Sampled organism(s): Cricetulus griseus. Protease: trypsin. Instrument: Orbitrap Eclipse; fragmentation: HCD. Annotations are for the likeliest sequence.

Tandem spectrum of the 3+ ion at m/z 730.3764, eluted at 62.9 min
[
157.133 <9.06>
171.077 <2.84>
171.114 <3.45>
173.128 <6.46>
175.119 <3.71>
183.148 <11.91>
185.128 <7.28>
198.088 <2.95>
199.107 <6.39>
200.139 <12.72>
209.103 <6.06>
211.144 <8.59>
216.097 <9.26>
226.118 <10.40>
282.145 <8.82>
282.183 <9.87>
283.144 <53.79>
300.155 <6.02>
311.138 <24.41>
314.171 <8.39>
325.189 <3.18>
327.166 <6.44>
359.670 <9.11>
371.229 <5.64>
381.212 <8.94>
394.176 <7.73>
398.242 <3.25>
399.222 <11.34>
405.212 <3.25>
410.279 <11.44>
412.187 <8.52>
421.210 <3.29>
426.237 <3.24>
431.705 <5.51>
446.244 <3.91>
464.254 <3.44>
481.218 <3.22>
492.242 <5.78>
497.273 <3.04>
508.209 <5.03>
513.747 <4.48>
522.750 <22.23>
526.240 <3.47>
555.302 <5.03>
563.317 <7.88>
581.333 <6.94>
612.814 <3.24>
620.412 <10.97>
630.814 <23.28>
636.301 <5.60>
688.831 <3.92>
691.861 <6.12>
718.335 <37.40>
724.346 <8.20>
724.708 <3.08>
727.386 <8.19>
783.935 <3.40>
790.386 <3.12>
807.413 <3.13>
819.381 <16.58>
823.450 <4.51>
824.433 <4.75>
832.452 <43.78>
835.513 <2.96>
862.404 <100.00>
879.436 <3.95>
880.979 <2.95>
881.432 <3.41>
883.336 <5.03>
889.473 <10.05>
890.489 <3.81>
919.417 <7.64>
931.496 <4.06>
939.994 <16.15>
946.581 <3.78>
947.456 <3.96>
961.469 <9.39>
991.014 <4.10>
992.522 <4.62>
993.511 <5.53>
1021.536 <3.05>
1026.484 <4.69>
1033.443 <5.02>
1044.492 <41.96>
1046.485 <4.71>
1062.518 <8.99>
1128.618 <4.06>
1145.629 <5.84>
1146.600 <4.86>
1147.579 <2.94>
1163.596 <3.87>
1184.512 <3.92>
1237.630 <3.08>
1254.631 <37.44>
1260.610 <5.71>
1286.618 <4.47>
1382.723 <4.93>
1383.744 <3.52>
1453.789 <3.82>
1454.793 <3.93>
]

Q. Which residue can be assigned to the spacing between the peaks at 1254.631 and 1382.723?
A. Peak-to-peak difference 128.092; matches lysine (K), residue mass 128.095.

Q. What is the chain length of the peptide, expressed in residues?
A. Residues: 20.

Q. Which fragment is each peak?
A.
405.21: y4
492.24: y5 +S
718.34: y7 +PE
359.67: y7^2+
819.38: y8 +T
1044.49: y10 +PQ
522.75: y10^2+
1254.63: y12 +PI
1382.72: y13 +K
691.86: y13^2+
727.39: y14^2+ +A
783.94: y15^2+ +I
832.45: y16^2+ +P
889.47: y17^2+ +N
939.99: y18^2+ +T
1021.54: y19^2+ +Y
311.14: b2 +FY
412.19: b3 +T
807.41: b7
1145.63: b10 +KPI
1026.48: y10-H2O
513.75: y10-H2O^2+
823.45: y16-H2O^2+
931.50: y18-NH3^2+
394.18: b3-H2O
790.39: b7-NH3
1128.62: b10-NH3
283.14: a2
724.71: prec-NH3^3+
157.13: IA-CO internal
171.11: TP-CO internal
183.15: PI-CO internal
185.13: IA internal
198.09: TN-H2O internal
199.11: TP internal
200.14: AK internal
211.14: PI internal
216.10: TN internal
226.12: PQ internal
282.18: PIA internal
327.17: PQT internal
410.28: PIAK internal
426.24: TNPI internal
620.41: PIAKPI internal

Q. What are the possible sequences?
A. FYTNPIAKPIPQTPESSGNK (99%)

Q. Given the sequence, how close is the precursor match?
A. Error in ppm: -4.1 (calculated m/z 730.3794).

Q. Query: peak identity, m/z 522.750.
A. The signal at m/z 522.750 is annotated y10^2+: the last 10 residues (PQTPESSGNK), charge 2+.

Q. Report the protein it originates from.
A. Neuronal acetylcholine receptor subunit alpha-10 (H671_3g8573, A0A061IG84), residues 658 to 677 (shared; other genes: 1).

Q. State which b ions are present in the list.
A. b2, b3, b7 and b10.